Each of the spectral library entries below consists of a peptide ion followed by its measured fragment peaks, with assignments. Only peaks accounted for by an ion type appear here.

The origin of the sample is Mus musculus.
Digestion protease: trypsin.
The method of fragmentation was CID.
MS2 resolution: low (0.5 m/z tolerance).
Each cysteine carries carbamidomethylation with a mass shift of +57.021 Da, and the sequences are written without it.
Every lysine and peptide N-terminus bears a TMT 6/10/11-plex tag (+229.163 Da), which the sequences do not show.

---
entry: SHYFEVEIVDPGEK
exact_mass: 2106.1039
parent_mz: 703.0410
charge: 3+
mass_to_charge: [330.33, 376.21, 387.74, 496.65, 505.28, 561.28, 617.76, 658.22, 659.16, 660.14, 667.36, 696.94, 724.85, 773.15, 774.19, 775.16, 866.40, 873.23, 874.33, 986.29, 1448.44, 1449.44]
height: [90, 62, 27, 25, 36, 204, 481, 28, 421, 118, 652, 46, 999, 50, 316, 69, 112, 104, 34, 22, 38, 24]
ion: ["y4^2", "y1", "y5^2", "b6^2", "y2", "b7^2", "b8^2", "b9-18^2", "y4", "y4 M+1", "b9^2", "precursor-18^3", "b10^2", "b11^2", "y5", "y5 M+1", "b13^2", "y6", "y6 M+1", "y7", "b10", "b10 M+1"]
Match confidence: very strong, 99%

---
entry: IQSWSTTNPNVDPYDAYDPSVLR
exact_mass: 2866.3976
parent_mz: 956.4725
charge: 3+
mass_to_charge: [571.20, 572.17, 648.40, 686.22, 687.29, 705.75, 729.81, 778.26, 849.22, 861.18, 920.23, 932.25, 1010.16, 1033.34, 1035.21, 1091.89, 1147.38, 1148.42, 1198.92, 1410.44, 1411.41, 1457.58, 1458.55]
height: [559, 172, 410, 490, 146, 179, 921, 124, 214, 999, 136, 122, 386, 159, 159, 417, 763, 583, 234, 454, 431, 230, 251]
ion: ["y5", "y5 M+1", "y11^2", "y6", "y6 M+1", "y12^2", "b11^2", "b12-18^2 or b12-17^2", "y7", "y15^2", "y8", "b6", "b16^2", "b7", "y9", "b17^2", "b8", "b8 M+1", "y21^2", "y12", "y12 M+1", "b11", "b11 M+1"]
Match confidence: very strong, 99%

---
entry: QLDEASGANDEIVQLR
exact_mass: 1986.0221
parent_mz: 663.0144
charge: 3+
mass_to_charge: [288.25, 416.27, 417.26, 471.21, 515.25, 558.14, 636.94, 680.22, 736.94, 786.54, 850.58, 873.33]
height: [159, 497, 105, 92, 418, 168, 471, 172, 802, 999, 97, 125]
ion: ["y2", "y3", "y3 M+1", "b2", "y4", "y10^2 or b9^2", "y12^2", "b11^2", "b12^2", "b13^2 or b5", "b14^2", "b6"]
Match confidence: very strong, 99%

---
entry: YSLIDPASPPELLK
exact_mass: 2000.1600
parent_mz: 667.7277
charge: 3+
mass_to_charge: [376.26, 463.37, 489.37, 506.90, 538.74, 578.23, 581.94, 590.92, 661.67, 757.00, 813.57, 821.51, 828.55, 925.57, 989.51, 1058.52, 1076.54, 1077.72]
height: [67, 999, 88, 127, 60, 42, 27, 82, 90, 115, 86, 67, 34, 48, 58, 36, 322, 59]
ion: ["y1", "y6^2", "y2", "y7^2", "b8^2", "b9-18^2", "y9-18^2", "y9^2", "precursor-18^3", "b12^2", "b13^2", "b5", "y5", "y6", "b7", "b8-18", "b8", "b8 M+1"]
Match confidence: very strong, 99%